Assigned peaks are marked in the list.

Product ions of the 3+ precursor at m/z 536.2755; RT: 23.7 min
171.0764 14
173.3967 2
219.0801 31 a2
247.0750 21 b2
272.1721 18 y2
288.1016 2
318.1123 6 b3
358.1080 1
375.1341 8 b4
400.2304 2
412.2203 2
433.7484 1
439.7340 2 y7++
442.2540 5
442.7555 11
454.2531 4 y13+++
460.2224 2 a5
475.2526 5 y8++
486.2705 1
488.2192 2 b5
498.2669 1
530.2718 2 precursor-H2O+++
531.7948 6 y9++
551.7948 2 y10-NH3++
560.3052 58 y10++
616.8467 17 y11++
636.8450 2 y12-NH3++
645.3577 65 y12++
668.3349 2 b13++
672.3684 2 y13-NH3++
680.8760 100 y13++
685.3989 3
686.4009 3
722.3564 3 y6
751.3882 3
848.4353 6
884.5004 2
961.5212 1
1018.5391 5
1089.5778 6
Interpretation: DMAGLGLARPHSEPR
Confidence: very strong
Modified residues: none
Elemental formula: C67H111N23O21S
Share of listed intensity explained: 83%
Bond coverage: 9 of 14
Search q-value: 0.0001
From protein: L-cysteine:1D-myo-inositol 2-amino-2-deoxy-alpha-D-glucopyranoside ligase (mshC, A0A0D8FY50)
Organism: Ferrimicrobium acidiphilum
Precursor neutral mass: 1605.805 Da
Order not shown by the fragments: D1-M2, P10-E13, P14-R15

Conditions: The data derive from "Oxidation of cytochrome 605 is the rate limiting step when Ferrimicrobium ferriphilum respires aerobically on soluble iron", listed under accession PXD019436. In terms of species, the sample is from Ferrimicrobium acidiphilum DSM 19497. Sample details: run type: fraction series; strain: DSM 19497; material: cells; fraction: basic reverse phase fraction 08. Proteins were cut into peptides with trypsin. Precursors were fragmented using HCD; instrument: Orbitrap Fusion.